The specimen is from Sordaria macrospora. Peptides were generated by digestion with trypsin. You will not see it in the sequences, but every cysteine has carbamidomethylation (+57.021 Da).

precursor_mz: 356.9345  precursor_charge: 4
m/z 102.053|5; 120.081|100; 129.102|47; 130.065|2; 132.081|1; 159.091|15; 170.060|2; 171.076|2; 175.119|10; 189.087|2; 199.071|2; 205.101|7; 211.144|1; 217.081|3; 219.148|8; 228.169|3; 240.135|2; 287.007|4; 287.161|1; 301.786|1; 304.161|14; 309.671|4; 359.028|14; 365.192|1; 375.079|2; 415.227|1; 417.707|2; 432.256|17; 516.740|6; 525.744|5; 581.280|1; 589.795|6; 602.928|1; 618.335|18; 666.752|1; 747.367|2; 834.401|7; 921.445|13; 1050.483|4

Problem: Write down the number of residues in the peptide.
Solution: A total of 11 residues.

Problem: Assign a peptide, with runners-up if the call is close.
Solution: FVKESSEWKER
Match probability: 99%

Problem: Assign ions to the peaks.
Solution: 102.053 immonium E; 120.081 immonium F; 159.091 immonium W; 175.119 y1; 189.087 int. ES-CO; 199.071 int. ES-H2O; 217.081 int. ES; 219.148 a2; 228.169 int. VK; 304.161 y2; 309.671 y4^2+; 365.192 y5-H2O^2+; 415.227 y3-NH3; 417.707 y6^2+; 432.256 y3; 516.740 y8-H2O^2+; 525.744 y8^2+; 581.280 y9-NH3^2+; 589.795 y9^2+; 618.335 y4; 834.401 y6; 921.445 y7; 1050.483 y8

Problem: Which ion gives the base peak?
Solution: Ion: immonium F. m/z: 120.081. Corresponds to the immonium ion of phenylalanine.